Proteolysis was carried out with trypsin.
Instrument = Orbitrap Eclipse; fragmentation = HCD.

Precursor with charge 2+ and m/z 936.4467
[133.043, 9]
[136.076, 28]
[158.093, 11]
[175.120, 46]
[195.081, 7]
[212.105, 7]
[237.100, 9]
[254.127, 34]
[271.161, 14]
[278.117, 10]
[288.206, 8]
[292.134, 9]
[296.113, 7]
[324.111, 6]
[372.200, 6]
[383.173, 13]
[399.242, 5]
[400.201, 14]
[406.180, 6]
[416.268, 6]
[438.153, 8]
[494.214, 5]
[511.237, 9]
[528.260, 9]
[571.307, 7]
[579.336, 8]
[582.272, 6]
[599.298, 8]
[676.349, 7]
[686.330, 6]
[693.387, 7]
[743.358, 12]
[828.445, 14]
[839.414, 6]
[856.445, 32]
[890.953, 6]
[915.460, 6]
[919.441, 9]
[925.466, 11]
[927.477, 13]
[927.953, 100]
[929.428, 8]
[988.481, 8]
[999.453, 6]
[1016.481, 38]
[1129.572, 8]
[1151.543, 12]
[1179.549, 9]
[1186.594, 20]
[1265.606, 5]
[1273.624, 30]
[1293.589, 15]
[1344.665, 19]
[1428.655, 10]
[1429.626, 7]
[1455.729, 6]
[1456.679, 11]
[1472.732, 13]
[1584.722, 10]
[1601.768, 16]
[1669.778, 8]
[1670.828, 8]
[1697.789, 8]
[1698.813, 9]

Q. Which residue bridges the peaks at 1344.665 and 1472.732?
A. The peaks are 128.067 apart, matching glutamine (Q) with residue mass 128.059.

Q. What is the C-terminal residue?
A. R = arginine.

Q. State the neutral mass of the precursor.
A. Neutral mass: 1870.879 Da; formula: (m/z − 1.00728) × 2.

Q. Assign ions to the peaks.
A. 175.12 y1+ +R; 288.21 y2+ +I; 416.27 y3+ +Q; 579.34 y4+ +Y; 693.39 y5+ +N; 856.45 y6+ +Y; 1016.48 y7+ +C[Carbamidomethyl]; 1129.57 y8+ +L; 1186.59 y9+ +G; 1273.62 y10+ +S; 1344.67 y11+ +A; 1472.73 y12+ +Q; 1601.77 y13+ +E; 400.20 b3+ +NRE; 528.26 b4+ +Q; 599.30 b5+ +A; 686.33 b6+ +S; 743.36 b7+ +G; 1179.55 b10+ +LC[Carbamidomethyl]Y; 1293.59 b11+ +N; 1456.68 b12+ +Y; 1697.79 b14+ +QI; 158.09 y1-NH3+; 399.24 y3-NH3+; 676.35 y5-NH3+; 999.45 y7-NH3+; 1584.72 y13-NH3+; 254.13 b2-NH3+; 383.17 b3-NH3+; 511.24 b4-NH3+; 582.27 b5-NH3+; 839.41 b8-NH3+; 372.20 a3+; 571.31 a5+; 1151.54 a10+; 1428.66 a12+; 927.95 prec-NH3++; 278.12 int. YN; 292.13 int. YQ; 406.18 int. NYQ; 438.15 int. C[Carbamidomethyl]YN; 494.21 int. GLC[Carbamidomethyl]Y; 136.08 imm. Y

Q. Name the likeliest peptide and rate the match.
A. NREQASGLC[Carbamidomethyl]YNYQIR - almost certain

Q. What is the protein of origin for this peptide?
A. Mucin-5AC (MUC5AC, P98088), residues 1458 to 1472.

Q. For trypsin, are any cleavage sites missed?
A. Missed cleavage count: 1; located after R2.